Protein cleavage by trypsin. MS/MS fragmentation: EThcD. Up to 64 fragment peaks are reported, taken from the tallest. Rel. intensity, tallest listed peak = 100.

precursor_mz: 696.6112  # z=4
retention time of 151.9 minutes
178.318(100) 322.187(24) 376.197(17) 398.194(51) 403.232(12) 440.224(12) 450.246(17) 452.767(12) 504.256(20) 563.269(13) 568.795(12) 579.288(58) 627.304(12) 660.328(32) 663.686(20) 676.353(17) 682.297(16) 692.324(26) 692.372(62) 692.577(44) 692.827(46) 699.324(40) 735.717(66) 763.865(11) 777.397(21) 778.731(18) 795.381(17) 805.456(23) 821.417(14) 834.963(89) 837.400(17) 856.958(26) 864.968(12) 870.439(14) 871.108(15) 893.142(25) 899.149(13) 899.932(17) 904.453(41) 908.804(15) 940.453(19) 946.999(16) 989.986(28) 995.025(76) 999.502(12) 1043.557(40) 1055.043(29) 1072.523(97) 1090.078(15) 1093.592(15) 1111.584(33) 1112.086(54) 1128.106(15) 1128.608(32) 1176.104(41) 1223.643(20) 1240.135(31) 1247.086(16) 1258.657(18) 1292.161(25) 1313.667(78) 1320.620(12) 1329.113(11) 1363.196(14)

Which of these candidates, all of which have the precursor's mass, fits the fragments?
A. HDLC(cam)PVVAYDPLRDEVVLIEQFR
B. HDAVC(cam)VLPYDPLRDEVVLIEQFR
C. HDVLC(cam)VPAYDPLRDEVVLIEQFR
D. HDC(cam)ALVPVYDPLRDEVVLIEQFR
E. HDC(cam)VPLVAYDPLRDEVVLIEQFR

Option B, HDAVC(cam)VLPYDPLRDEVVLIEQFR. Ion types: b, y, c and z; matched: 26 for A, 34 for B, 26 for C, 26 for D and 27 for E.

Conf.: very high, 99%
Matched peaks: 322.187 [y2] | 398.194 [b7^2+] | 403.232 [y6^2+] | 440.224 [c4] | 450.246 [y3] | 452.767 [y7^2+] | 563.269 [z4] | 579.288 [y4] | 627.304 [b16^3+] | 660.328 [b17^3+] | 663.686 [y16^3+] | 676.353 [z5] | 682.297 [b6] | 692.372 [y5] | 699.324 [c6] | 735.717 [b19^3+] | 777.397 [c13^2+] | 778.731 [b20^3+] | 795.381 [b7] | 805.456 [y6] | 821.417 [b21^3+] | 856.958 [z14^2+] | 864.968 [y14^2+] | 870.439 [b22^3+] | 940.453 [b16^2+] | 989.986 [b17^2+] | 995.025 [y16^2+] | 1043.557 [z17^2+] | 1055.043 [c18^2+] | 1072.523 [c9] | 1111.584 [c19^2+] | 1112.086 [c19^2+ 13C] | 1176.104 [c20^2+] | 1240.135 [c21^2+] | 1313.667 [c22^2+]